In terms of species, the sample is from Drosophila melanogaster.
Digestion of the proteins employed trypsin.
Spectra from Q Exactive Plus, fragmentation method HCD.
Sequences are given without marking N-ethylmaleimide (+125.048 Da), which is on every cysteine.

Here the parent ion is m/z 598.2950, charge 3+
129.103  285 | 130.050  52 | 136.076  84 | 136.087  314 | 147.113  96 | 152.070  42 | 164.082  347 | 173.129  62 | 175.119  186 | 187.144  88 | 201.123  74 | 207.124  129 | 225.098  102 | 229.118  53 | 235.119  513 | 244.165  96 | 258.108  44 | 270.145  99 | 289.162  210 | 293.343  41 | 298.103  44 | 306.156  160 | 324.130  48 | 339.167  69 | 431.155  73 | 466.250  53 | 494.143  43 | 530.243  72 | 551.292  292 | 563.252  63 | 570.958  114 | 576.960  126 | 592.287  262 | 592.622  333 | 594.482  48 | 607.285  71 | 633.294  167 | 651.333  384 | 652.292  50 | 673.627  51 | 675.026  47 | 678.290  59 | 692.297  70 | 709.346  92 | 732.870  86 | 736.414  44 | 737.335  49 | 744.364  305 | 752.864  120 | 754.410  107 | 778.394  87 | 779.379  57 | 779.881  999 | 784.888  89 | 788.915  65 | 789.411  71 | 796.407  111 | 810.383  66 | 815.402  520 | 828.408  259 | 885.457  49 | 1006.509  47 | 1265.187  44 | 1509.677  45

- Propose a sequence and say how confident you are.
  1. [Delta:H(2)C(2)]-HAAADAEAQSLRQENR, probability 85%

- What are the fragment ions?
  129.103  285 [?] | 130.050  52 [?] | 136.076  84 [?] | 136.087  314 [a(1)] | 147.113  96 [?] | 152.070  42 [?] | 164.082  347 [b(1)] | 173.129  62 [SL-CO internal] | 175.119  186 [y(1)] | 187.144  88 [?] | 201.123  74 [SL internal] | 207.124  129 [a(2)] | 225.098  102 [?] | 229.118  53 [?] | 235.119  513 [b(2)] | 244.165  96 [?] | 258.108  44 [QE internal] | 270.145  99 [?] | 289.162  210 [y(2)] | 293.343  41 [?] | 298.103  44 [?] | 306.156  160 [b(3)] | 324.130  48 [?] | 339.167  69 [?] | 431.155  73 [?] | 466.250  53 [?] | 494.143  43 [?] | 530.243  72 [?] | 551.292  292 [y(9)++] | 563.252  63 [?] | 570.958  114 [?] | 576.960  126 [?] | 592.287  262 [p-H2O+++] | 592.622  333 [p-NH3+++] | 594.482  48 [?] | 607.285  71 [?] | 633.294  167 [?] | 651.333  384 [y(11)++] | 652.292  50 [?] | 673.627  51 [?] | 675.026  47 [?] | 678.290  59 [?] | 692.297  70 [b(7)] | 709.346  92 [?] | 732.870  86 [?] | 736.414  44 [?] | 737.335  49 [?] | 744.364  305 [y(13)++] | 752.864  120 [b(14)++] | 754.410  107 [?] | 778.394  87 [?] | 779.379  57 [?] | 779.881  999 [y(14)++] | 784.888  89 [?] | 788.915  65 [?] | 789.411  71 [?] | 796.407  111 [?] | 810.383  66 [?] | 815.402  520 [y(15)++] | 828.408  259 [?] | 885.457  49 [y(7)-NH3] | 1006.509  47 [?] | 1265.187  44 [?] | 1509.677  45 [?]

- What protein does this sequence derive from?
  Nucleoprotein TPR (Mgtor, A1Z8P9), residues 772 to 787.

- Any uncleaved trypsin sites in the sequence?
  The chain stayed uncut after R12, which makes 1.

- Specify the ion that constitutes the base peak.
  The m/z 779.881 peak is y(14)++, meaning the last 14 residues (AADAEAQSLRQENR), charge 2+.

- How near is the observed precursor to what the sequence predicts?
  Referenced to the computed m/z of 598.2944, the error is +1.1 ppm.